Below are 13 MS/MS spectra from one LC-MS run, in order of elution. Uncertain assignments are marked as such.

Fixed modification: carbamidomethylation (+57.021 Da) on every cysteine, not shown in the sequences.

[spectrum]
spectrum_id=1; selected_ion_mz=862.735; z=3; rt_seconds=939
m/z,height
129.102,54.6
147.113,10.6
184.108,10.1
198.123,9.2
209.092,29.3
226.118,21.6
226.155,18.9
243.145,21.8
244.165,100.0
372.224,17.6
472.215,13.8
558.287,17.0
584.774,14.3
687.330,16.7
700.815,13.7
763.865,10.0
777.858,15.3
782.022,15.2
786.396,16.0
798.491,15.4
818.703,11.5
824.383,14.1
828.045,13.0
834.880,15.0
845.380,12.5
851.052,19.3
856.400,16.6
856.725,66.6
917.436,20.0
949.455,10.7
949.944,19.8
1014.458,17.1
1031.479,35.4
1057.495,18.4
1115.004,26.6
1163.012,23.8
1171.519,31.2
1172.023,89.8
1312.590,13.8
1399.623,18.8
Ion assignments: 147.11 [y1+ +K]; 244.17 [y2+ +P]; 372.22 [y4+ +GA]; 558.29 [y6+ +GE]; 687.33 [y7+ +E]; 786.40 [y8+ +V]; 917.44 [y9+ +M]; 1031.48 [y10+ +N]; 584.77 [y11++ +H]; 1312.59 [y13+ +SG]; 1399.62 [y14+ +S]; 949.46 [y18++]; 1057.50 [y20++ +SE]; 1115.00 [y21++ +D]; 1172.02 [y22++ +N]; 824.38 [y23+++ +K]; 243.15 [b2+ +NK]; 472.22 [b4+ +ND]; 777.86 [b14++]; 834.88 [b15++ +N]; 949.94 [b17++ +MV]; 1014.46 [b18++ +E]; 1171.52 [b22++]; 129.10 [y1-H2O+]; 226.16 [y2-H2O+]; 226.12 [b2-NH3+]; 700.82 [b13-NH3++]; 1163.01 [b22-NH3++]; 856.40 [precursor-H2O+++]; 856.73 [precursor-NH3+++]
Peptide call: NKNDSEKEQISSGHNMVEGEGAPK as its M+1 isotope (almost certain, 99%)

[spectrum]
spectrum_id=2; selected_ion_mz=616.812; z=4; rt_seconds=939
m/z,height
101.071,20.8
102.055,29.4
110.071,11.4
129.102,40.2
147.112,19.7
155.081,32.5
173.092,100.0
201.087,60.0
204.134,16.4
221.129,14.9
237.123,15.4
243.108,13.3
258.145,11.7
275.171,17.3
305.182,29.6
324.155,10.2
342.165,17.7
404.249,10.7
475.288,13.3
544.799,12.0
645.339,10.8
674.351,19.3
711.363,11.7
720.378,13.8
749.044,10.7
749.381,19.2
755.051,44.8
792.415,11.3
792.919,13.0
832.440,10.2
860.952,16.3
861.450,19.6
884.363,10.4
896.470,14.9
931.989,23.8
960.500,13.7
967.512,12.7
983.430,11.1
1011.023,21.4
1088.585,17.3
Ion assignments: 147.11 [y1+ +K]; 204.13 [y2+ +G]; 305.18 [y3+ +T]; 404.25 [y4+ +V]; 475.29 [y5+ +A]; 832.44 [y8+ +EDI]; 960.50 [y9+ +Q]; 1088.59 [y10+ +K]; 544.80 [y10++]; 792.42 [y15++]; 860.95 [y16++ +H]; 896.47 [y17++ +A]; 931.99 [y18++ +A]; 967.51 [y19++ +A]; 645.34 [y19+++]; 1011.02 [y20++ +S]; 674.35 [y20+++]; 755.05 [y23+++ +GGQ]; 201.09 [b2+ +AE]; 129.10 [y1-H2O+]; 173.09 [a2+]; 243.11 [internal GGQ]; 258.15 [internal VTG]; 101.07 [imm Q]; 102.06 [imm E]; 110.07 [imm H]; 792.92 [y15++ 13C]; 861.45 [y16++ 13C]
Peptide call: AEGGQSAAAHSAHTVKQEDIAVTGK as its M+1 isotope (almost certain, 99%)

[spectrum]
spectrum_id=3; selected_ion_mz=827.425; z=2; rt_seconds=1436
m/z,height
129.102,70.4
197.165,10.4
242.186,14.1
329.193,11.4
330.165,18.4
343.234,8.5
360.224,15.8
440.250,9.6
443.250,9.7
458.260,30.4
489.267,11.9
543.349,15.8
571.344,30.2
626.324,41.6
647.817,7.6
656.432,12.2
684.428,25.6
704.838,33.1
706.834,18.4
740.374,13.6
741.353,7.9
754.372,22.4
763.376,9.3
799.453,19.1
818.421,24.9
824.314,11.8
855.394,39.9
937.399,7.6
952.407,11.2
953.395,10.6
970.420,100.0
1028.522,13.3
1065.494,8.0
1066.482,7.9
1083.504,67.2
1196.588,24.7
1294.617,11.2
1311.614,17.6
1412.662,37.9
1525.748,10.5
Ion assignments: 360.22 [y3+ +NVK]; 489.27 [y4+ +E]; 626.32 [y5+ +H]; 741.35 [y6+ +D]; 855.39 [y7+ +N]; 970.42 [y8+ +N[Deamidated]]; 1083.50 [y9+ +I]; 1196.59 [y10+ +I]; 1311.61 [y11+ +D]; 1412.66 [y12+ +T]; 706.83 [y12++]; 1525.75 [y13+ +L]; 763.38 [y13++]; 242.19 [b2+ +KL]; 343.23 [b3+ +T]; 458.26 [b4+ +D]; 571.34 [b5+ +I]; 684.43 [b6+ +I]; 799.45 [b7+ +N[Deamidated]]; 1028.52 [b9+ +ND]; 1294.62 [b11+ +HE]; 647.82 [b11++]; 704.84 [b12++ +N]; 754.37 [b13++ +V]; 129.10 [y1-H2O+]; 952.41 [y8-H2O+]; 953.40 [y8-NH3+]; 1065.49 [y9-H2O+]; 1066.48 [y9-NH3+]; 440.25 [b4-H2O+]; 543.35 [a5+]; 656.43 [a6+]; 818.42 [precursor-H2O++]; 330.17 [internal LTD]; 443.25 [internal LTDI]
Peptide call: KLTDIIN[Deamidated]NDHENVK (almost certain, 99%)

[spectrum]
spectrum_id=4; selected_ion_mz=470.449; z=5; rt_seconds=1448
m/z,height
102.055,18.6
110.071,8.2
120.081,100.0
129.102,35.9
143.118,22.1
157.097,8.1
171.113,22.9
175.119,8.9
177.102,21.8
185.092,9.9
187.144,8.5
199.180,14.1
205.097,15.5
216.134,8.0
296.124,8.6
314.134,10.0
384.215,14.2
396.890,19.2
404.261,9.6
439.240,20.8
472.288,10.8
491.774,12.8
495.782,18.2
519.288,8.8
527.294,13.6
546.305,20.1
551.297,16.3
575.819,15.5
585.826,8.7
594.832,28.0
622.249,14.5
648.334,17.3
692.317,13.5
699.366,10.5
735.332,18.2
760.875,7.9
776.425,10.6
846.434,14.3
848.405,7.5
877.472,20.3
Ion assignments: 175.12 [y1+ +R]; 404.26 [y3+ +KT]; 519.29 [y4+ +D]; 648.33 [y5+ +E]; 776.43 [y6+ +K]; 877.47 [y7+ +T]; 439.24 [y7++]; 495.78 [y8++ +I]; 546.31 [y9++ +T]; 594.83 [y10++ +P]; 396.89 [y10+++]; 205.10 [b2+ +FG]; 846.43 [b8+]; 585.83 [y10-H2O++]; 177.10 [a2+]; 143.12 [internal GL-CO]; 157.10 [internal PS-CO]; 171.11 [internal GL]; 185.09 [internal PS]; 216.13 [internal SK]; 296.12 [internal PSE-H2O]; 314.13 [internal PSE]; 102.06 [imm E]; 120.08 [imm F]
Peptide call: FGLSKPSEPSEPTITKEDKTR as its M+1 isotope (almost certain, 99%)

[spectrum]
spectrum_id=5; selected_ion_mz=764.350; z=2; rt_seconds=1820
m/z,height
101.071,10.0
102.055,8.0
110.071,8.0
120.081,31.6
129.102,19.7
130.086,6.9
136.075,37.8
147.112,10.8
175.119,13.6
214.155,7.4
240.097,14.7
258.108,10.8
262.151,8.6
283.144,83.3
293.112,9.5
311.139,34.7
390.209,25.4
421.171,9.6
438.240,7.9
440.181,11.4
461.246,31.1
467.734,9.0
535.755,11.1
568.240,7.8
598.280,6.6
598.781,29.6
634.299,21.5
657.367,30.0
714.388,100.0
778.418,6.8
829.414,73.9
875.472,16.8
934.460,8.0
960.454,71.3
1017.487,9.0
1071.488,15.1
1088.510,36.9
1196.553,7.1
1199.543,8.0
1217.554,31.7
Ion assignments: 175.12 [y1+ +R]; 262.15 [y2+ +S]; 390.21 [y4+ +GA]; 461.25 [y5+ +A]; 657.37 [y7+ +PV]; 714.39 [y8+ +G]; 829.41 [y9+ +N[Deamidated]]; 960.45 [y10+ +M]; 1088.51 [y11+ +Q]; 1217.55 [y12+ +E]; 311.14 [b2+ +FY]; 440.18 [b3+ +E]; 568.24 [b4+ +Q]; 1071.49 [y11-NH3+]; 535.76 [y11-H2O++]; 1199.54 [y12-H2O+]; 283.14 [a2+]; 240.10 [internal EQ-H2O]; 258.11 [internal EQ]; 293.11 [internal YE]; 421.17 [internal YEQ]; 101.07 [imm Q]; 102.06 [imm E]; 120.08 [imm F]; 136.08 [imm Y]
Peptide call: FYEQMN[Deamidated]GPVAGASR (almost certain, 99%)

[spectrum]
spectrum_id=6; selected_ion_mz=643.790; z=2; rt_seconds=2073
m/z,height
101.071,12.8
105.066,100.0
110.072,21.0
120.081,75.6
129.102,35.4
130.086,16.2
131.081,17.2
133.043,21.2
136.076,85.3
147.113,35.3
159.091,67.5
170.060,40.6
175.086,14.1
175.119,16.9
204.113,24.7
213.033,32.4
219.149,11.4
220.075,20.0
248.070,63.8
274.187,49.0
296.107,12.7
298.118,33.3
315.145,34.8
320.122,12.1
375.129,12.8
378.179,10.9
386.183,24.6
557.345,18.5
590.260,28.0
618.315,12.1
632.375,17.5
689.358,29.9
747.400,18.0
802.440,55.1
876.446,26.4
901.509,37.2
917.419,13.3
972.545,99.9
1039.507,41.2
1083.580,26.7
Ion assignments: 147.11 [y1+ +K]; 632.38 [y5+]; 747.40 [y6+ +D]; 876.45 [y7+ +E]; 1039.51 [y8+ +Y]; 248.07 [b2+ +SC]; 129.10 [y1-H2O+]; 130.09 [y1-NH3+]; 557.35 [y4-H2O+]; 220.08 [a2+]; 375.13 [internal DGW[Oxidation]]; 133.04 [imm C(cam)]; 136.08 [imm Y]; 159.09 [imm W]
Peptide call: SCYEDGW[Oxidation]LIK (more likely than not, 70%); else anything else (less likely, 30%)

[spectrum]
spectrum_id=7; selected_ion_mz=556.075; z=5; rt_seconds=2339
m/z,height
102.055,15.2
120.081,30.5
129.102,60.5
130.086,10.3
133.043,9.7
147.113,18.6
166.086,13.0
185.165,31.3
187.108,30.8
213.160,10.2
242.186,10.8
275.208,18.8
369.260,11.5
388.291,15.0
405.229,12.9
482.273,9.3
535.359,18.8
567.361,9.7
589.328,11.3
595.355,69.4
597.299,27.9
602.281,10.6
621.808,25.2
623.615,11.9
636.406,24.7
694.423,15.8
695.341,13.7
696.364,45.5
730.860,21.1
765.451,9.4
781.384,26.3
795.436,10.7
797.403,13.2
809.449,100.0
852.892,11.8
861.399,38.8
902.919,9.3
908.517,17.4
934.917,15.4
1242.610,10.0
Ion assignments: 147.11 [y1+ +K]; 275.21 [y2+ +K]; 388.29 [y3+ +L]; 535.36 [y4+ +F]; 636.41 [y5+ +T]; 765.45 [y6+ +E]; 1242.61 [y10+]; 621.81 [y10++]; 695.34 [y11++ +F]; 730.86 [y12++ +A]; 781.38 [y13++ +T]; 861.40 [y14++ +C]; 934.92 [y15++ +M[Oxidation]]; 623.62 [y15+++]; 213.16 [b2+ +LV]; 369.26 [b3+ +R]; 595.36 [b5+ +PE]; 694.42 [b6+ +V]; 809.45 [b7+ +D]; 405.23 [b7++]; 908.52 [b8+ +V]; 129.10 [y1-H2O+]; 130.09 [y1-NH3+]; 852.89 [y14-NH3++]; 902.92 [y15-CH4SO++]; 185.17 [a2+]; 567.36 [a5+]; 242.19 [internal LK]; 482.27 [internal VRPE]; 102.06 [imm E]; 120.08 [imm F]; 133.04 [imm C(cam)]
Peptide call: LVRPEVDVM[Oxidation]CTAFHD[Dehydrated]NEETFLKK (more likely than not, 75%); else LVRPEVDVM[Oxidation]CTAFHDNE[Dehydrated]ETFLKK (less likely, 15%)
These differ only in where the modification sits.

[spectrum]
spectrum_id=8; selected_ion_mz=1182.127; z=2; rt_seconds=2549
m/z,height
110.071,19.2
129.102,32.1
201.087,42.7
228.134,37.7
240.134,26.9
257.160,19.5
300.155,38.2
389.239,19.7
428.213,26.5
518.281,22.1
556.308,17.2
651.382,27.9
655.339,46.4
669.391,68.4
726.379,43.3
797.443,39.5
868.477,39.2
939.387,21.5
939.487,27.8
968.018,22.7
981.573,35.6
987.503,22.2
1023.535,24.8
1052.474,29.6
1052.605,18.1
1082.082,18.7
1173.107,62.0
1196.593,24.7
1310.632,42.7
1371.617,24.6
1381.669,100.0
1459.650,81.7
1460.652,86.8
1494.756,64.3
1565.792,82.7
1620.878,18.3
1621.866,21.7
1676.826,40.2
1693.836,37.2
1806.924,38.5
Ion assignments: 389.24 [y3+ +LEK]; 518.28 [y4+ +E]; 655.34 [y5+ +H]; 726.38 [y6+ +A]; 939.49 [y9+ +AAA]; 1196.59 [y11+ +EQ]; 1310.63 [y12+ +N]; 1381.67 [y13+ +A]; 1494.76 [y14+ +L]; 1565.79 [y15+ +A]; 1693.84 [y16+ +Q]; 1806.92 [y17+ +L]; 968.02 [y18++ +K]; 201.09 [b2+ +AE]; 300.16 [b3+ +V]; 428.21 [b4+ +Q]; 556.31 [b5+ +K]; 669.39 [b6+ +L]; 797.44 [b7+ +Q]; 981.57 [b9+ +AL]; 1052.61 [b10+ +A]; 987.50 [b19++]; 129.10 [y1-H2O+]; 1676.83 [y16-NH3+]; 1023.54 [y19-NH3++]; 651.38 [b6-H2O+]; 1173.11 [precursor-NH3++]; 228.13 [internal VQ]; 257.16 [internal QK]; 110.07 [imm H]
Peptide call: AEVQKLQALANEQAAAAHELEK as its M+1 isotope (almost certain, 99%)

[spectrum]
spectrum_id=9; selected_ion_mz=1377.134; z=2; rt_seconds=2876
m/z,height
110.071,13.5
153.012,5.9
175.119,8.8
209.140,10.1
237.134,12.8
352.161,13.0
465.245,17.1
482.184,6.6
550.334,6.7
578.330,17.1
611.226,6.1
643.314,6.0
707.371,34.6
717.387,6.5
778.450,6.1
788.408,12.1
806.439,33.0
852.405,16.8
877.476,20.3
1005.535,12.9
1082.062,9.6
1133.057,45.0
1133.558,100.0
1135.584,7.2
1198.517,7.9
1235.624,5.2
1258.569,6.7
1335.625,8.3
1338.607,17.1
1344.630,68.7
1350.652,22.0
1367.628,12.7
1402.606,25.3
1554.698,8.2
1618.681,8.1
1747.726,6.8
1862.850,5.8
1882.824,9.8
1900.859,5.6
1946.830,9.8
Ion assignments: 175.12 [y1+ +R]; 482.18 [y3+ +M[Oxidation]C]; 611.23 [y4+ +E]; 852.41 [y6+ +LK]; 1198.52 [y10+]; 1402.61 [y12+ +GF]; 1618.68 [y14+ +TD]; 1747.73 [y15+ +E]; 1946.83 [y17+ +AQ]; 1258.57 [y22++]; 237.13 [b2+ +HV]; 352.16 [b3+ +D]; 465.25 [b4+ +L]; 578.33 [b5+ +L]; 707.37 [b6+ +E]; 806.44 [b7+ +V]; 877.48 [b8+ +A]; 1005.54 [b9+ +Q]; 1235.62 [b11+ +ET]; 1350.65 [b12+ +D]; 1900.86 [b18+]; 788.41 [y6-CH4SO+]; 1338.61 [y12-CH4SO+]; 1882.82 [y17-CH4SO+]; 209.14 [a2+]; 550.33 [a5+]; 778.45 [a7+]; 1344.63 [precursor-CH4SO++]; 1367.63 [precursor-H2O++]; 110.07 [imm H]
Peptide call: HVDLLEVAQETDGFSGSDLKEM[Oxidation]CR as its M+1 isotope (almost certain, 99%)

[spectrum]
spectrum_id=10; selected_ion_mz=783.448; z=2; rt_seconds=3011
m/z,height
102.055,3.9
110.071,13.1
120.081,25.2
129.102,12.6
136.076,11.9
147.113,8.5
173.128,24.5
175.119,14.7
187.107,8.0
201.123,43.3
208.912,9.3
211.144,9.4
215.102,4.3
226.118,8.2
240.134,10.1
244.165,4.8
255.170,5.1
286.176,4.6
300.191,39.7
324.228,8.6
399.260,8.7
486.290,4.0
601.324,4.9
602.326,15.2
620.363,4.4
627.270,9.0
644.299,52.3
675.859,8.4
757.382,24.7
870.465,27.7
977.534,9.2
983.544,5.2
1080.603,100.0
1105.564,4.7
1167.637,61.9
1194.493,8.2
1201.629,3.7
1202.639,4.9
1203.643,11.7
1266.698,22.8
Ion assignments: 175.12 [y1+ +R]; 644.30 [y5+]; 757.38 [y6+ +I]; 870.47 [y7+ +L]; 983.54 [y8+ +I]; 1080.60 [y9+ +P]; 1167.64 [y10+ +S]; 1266.70 [y11+ +V]; 201.12 [b2+ +SI]; 300.19 [b3+ +V]; 399.26 [b4+ +V]; 486.29 [b5+ +S]; 627.27 [y5-NH3+]; 173.13 [a2+]; 187.11 [internal VS]; 211.14 [internal PI]; 286.18 [internal VVS]; 324.23 [internal PIL]; 102.06 [imm E]
Peptide call: SIVVSPILIPENQ[Deamidated]R (more likely than not, 70%); else SIVVSPILIPEN[Deamidated]QR (less likely, 25%)
These differ only in where the modification sits.

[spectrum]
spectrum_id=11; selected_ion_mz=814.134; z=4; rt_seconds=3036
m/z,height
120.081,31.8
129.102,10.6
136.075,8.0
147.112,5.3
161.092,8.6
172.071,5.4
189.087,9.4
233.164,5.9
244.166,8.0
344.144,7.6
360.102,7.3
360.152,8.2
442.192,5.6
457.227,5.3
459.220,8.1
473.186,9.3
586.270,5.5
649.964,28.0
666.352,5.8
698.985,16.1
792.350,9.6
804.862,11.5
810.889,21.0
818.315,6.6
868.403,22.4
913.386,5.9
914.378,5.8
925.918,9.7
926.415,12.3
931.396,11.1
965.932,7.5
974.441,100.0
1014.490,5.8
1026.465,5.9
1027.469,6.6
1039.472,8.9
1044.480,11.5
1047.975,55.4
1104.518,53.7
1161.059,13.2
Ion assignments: 666.35 [y11++]; 810.89 [y13++ +CE]; 868.40 [y14++ +D]; 925.92 [y15++ +D]; 974.44 [y16++ +P]; 649.96 [y16+++]; 1047.98 [y17++ +F]; 698.99 [y17+++]; 1104.52 [y18++ +I]; 1161.06 [y19++ +I]; 189.09 [b2+ +TS]; 360.15 [b4+ +GN]; 459.22 [b5+ +V]; 818.32 [b8+ +EDD]; 931.40 [b9+ +L]; 1044.48 [b10+ +I]; 1026.47 [b27+++]; 344.14 [y6-NH3++]; 965.93 [y16-NH3++]; 1039.47 [y17-NH3++]; 442.19 [b5-NH3+]; 913.39 [b9-H2O+]; 914.38 [b9-NH3+]; 161.09 [a2+]; 172.07 [internal GN]; 360.10 [internal EDD]; 457.23 [internal DDLI]; 473.19 [internal EDDL]; 120.08 [imm F]; 926.42 [y15++ 13C]
Peptide call: TSGNVEDDLIIFPDDCEFKRVPQCPSGR as its M+2 isotope (highly likely, 90%)

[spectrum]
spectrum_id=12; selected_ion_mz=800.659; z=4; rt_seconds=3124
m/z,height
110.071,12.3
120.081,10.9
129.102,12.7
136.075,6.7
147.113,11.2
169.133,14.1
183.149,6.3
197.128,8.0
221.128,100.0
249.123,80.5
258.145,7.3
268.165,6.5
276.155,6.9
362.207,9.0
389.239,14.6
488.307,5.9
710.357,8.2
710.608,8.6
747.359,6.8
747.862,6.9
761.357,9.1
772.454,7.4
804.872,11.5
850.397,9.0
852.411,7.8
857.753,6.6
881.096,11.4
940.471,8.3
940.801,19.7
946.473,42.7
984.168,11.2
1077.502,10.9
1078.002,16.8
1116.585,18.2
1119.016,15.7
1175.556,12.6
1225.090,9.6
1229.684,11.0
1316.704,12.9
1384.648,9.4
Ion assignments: 147.11 [y1+ +K]; 276.16 [y2+ +E]; 389.24 [y3+ +L]; 488.31 [y4+ +V]; 772.45 [y7+ +GNL]; 1116.59 [y10+ +SQE]; 1316.70 [y12+ +SL]; 881.10 [y23+++]; 946.47 [y25+++ +PV]; 984.17 [y26+++ +L]; 249.12 [b2+ +TF]; 362.21 [b3+ +L]; 129.10 [y1-H2O+]; 258.15 [y2-H2O+]; 221.13 [a2+]; 169.13 [internal PV-CO]; 197.13 [internal PV]; 268.17 [internal PVA]; 110.07 [imm H]; 120.08 [imm F]
Peptide call: TFLPVALSCRDEIENHSLSQEGNLVLEK as its M+1 isotope (highly likely, 90%)

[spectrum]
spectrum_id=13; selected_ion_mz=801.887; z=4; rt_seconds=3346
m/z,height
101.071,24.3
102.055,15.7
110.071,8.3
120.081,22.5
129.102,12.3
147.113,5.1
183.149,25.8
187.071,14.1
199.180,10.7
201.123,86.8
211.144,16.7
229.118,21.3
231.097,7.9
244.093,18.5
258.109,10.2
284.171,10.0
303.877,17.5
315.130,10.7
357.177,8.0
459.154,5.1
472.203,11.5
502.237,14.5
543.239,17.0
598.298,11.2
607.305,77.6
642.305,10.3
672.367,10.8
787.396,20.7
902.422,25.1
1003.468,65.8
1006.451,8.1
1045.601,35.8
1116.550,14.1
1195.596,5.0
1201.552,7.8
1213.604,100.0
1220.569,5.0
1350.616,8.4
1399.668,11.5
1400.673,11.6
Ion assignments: 147.11 [y1+ +K]; 284.17 [y2+ +H]; 672.37 [y6+]; 787.40 [y7+ +D]; 902.42 [y8+ +D]; 1003.47 [y9+ +T]; 502.24 [y9++]; 1116.55 [y10+ +I]; 1213.60 [y11+ +P]; 607.31 [y11++]; 1399.67 [y13+ +GE]; 229.12 [b2+ +DL]; 357.18 [b3+ +Q]; 472.20 [b4+ +D]; 543.24 [b5+ +A]; 642.31 [b6+ +V]; 129.10 [y1-H2O+]; 1195.60 [y11-H2O+]; 598.30 [y11-H2O++]; 201.12 [a2+]; 183.15 [internal PI-CO]; 187.07 [internal DA]; 211.14 [internal PI]; 231.10 [internal TE]; 244.09 [internal QD]; 258.11 [internal QE]; 315.13 [internal QDA]; 101.07 [imm Q]; 102.06 [imm E]; 110.07 [imm H]; 120.08 [imm F]; 1400.67 [y13+ 13C]
Peptide call: DLQDAVTELSKEFQEAGEPITDDSTSLHK as its M+1 isotope (almost certain, 99%)

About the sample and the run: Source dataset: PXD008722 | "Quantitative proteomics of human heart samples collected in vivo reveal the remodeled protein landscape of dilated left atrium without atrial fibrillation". Sample from Homo sapiens. Sample details: material: right atrium biopsy; clinical group: mitral valve regurgitation; fraction: 8. The digesting enzyme was trypsin. Peptides were fragmented with HCD and the spectra were recorded on Q Exactive.